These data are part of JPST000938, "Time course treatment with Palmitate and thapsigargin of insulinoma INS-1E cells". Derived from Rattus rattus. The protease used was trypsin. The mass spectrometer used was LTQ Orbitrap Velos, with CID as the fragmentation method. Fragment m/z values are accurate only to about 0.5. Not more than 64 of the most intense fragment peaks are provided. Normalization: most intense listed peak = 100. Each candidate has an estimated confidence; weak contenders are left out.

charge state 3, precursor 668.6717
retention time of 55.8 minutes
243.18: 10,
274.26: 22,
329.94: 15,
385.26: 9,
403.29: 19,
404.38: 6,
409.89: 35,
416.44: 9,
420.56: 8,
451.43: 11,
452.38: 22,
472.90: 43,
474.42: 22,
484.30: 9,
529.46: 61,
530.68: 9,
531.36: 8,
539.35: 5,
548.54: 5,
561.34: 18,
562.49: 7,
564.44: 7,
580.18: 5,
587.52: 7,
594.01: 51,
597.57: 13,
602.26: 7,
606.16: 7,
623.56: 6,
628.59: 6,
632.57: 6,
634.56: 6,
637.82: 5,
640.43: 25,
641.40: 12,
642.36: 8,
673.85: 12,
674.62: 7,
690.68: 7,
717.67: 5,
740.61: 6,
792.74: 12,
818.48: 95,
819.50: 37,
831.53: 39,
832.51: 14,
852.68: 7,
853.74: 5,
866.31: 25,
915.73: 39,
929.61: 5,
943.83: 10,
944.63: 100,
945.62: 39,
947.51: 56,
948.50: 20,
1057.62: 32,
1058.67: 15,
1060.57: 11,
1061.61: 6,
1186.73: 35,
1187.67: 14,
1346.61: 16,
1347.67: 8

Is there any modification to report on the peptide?
The answer is yes: an iTRAQ 8-plex tag on the N-terminus and carbamidomethylation on C8.

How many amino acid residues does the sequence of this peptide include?
Residue count: 14.

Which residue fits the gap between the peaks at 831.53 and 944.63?
Observed 113.10, residue mass 113.08, matched to leucine or isoleucine (L/I).

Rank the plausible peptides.
[iTRAQ8plex]-FSEYLLEC[Carbamidomethyl]PSAEVR
Certainty: 99%

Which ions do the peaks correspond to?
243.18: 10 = unassigned,
274.26: 22 = y2+,
329.94: 15 = y6++,
385.26: 9 = y3-H2O+,
403.29: 19 = y3+,
404.38: 6 = y3+ isotope,
409.89: 35 = y7++,
416.44: 9 = b4++,
420.56: 8 = unassigned,
451.43: 11 = unassigned,
452.38: 22 = b1+,
472.90: 43 = b5++,
474.42: 22 = y4+ or y8++,
484.30: 9 = unassigned,
529.46: 61 = b6++,
530.68: 9 = unassigned,
531.36: 8 = unassigned,
539.35: 5 = b2+,
548.54: 5 = unassigned,
561.34: 18 = y5+,
562.49: 7 = y5+ isotope,
564.44: 7 = unassigned,
580.18: 5 = unassigned,
587.52: 7 = y10++,
594.01: 51 = b7++,
597.57: 13 = unassigned,
602.26: 7 = unassigned,
606.16: 7 = unassigned,
623.56: 6 = unassigned,
628.59: 6 = unassigned,
632.57: 6 = unassigned,
634.56: 6 = unassigned,
637.82: 5 = unassigned,
640.43: 25 = a3+ or y6-H2O+,
641.40: 12 = unassigned,
642.36: 8 = unassigned,
673.85: 12 = b8++,
674.62: 7 = unassigned,
690.68: 7 = unassigned,
717.67: 5 = unassigned,
740.61: 6 = unassigned,
792.74: 12 = b11-H2O++,
818.48: 95 = y7+,
819.50: 37 = y7+ isotope,
831.53: 39 = b4+,
832.51: 14 = b4+ isotope,
852.68: 7 = unassigned,
853.74: 5 = unassigned,
866.31: 25 = b12++,
915.73: 39 = b13++,
929.61: 5 = unassigned,
943.83: 10 = unassigned,
944.63: 100 = b5+,
945.62: 39 = b5+ isotope,
947.51: 56 = y8+,
948.50: 20 = y8+ isotope,
1057.62: 32 = b6+,
1058.67: 15 = b6+ isotope,
1060.57: 11 = y9+,
1061.61: 6 = y9+ isotope,
1186.73: 35 = b7+,
1187.67: 14 = b7+ isotope,
1346.61: 16 = b8+,
1347.67: 8 = b8+ isotope

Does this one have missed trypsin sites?
None.

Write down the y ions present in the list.
y2, y3, y5, y6, y7, y8, y9 and y10.

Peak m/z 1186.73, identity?
Peak m/z 1186.73 -> b7+: the first 7 residues (FSEYLLE), charge 1+.